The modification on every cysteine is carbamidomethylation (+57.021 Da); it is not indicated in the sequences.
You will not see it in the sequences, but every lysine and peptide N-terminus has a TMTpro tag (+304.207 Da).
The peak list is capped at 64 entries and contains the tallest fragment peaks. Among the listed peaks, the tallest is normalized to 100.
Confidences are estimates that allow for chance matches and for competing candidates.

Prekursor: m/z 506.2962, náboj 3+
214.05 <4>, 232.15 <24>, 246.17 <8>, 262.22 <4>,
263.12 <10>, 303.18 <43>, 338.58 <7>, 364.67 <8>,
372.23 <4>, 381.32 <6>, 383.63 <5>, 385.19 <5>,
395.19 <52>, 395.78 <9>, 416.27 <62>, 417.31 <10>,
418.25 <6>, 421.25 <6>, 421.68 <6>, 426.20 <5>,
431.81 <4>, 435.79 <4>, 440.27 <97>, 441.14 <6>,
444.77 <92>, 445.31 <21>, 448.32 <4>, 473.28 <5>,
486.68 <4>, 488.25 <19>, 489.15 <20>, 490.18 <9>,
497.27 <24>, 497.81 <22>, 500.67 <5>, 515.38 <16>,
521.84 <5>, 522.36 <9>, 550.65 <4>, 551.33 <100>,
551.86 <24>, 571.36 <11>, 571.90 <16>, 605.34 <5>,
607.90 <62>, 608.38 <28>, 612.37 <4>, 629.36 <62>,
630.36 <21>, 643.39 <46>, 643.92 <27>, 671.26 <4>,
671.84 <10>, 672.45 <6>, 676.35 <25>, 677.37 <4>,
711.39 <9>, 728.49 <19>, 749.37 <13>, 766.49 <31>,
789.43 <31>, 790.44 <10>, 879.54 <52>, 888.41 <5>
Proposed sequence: NADALVNVLAGR, probability 99%
Mods: only the fixed ones; Calculated monoisotopic mass: 1515.8694 Da; Precursor mass error: -1.7 ppm; Bond coverage: 9 of 11; From protein: Maleylpyruvate isomerase, mycothiol-dependent (KY5_1889, A0A291Q5Z9); Residues: 84-95; Taxon: Streptomyces formicae
Annotation: 232.15 [y2]; 303.18 [y3]; 364.67 [y7(2+)]; 416.27 [y4]; 417.31 [y4 iso1]; 421.25 [y8(2+)]; 435.79 [b6-H2O(2+)]; 444.77 [b6(2+)]; 473.28 [b2-NH3]; 497.27 [y5-H2O]; 515.38 [y5]; 551.33 [b8(2+)]; 605.34 [b3]; 607.90 [b9(2+)]; 612.37 [y6-NH3]; 629.36 [y6]; 630.36 [y6 iso1]; 643.39 [b10(2+)]; 671.84 [b11(2+)]; 676.35 [b4]; 677.37 [b4 iso1]; 711.39 [y7-NH3]; 728.49 [y7]; 789.43 [b5]; 790.44 [b5 iso1]; 888.41 [b6]

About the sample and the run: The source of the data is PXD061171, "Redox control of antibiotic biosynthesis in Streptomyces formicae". The sample under study is from Streptomyces formicae. The proteins were cleaved with trypsin. The spectra come from Orbitrap Eclipse, and fragmentation was by CID. Fragment masses are of low resolution, good to about 0.5 m/z.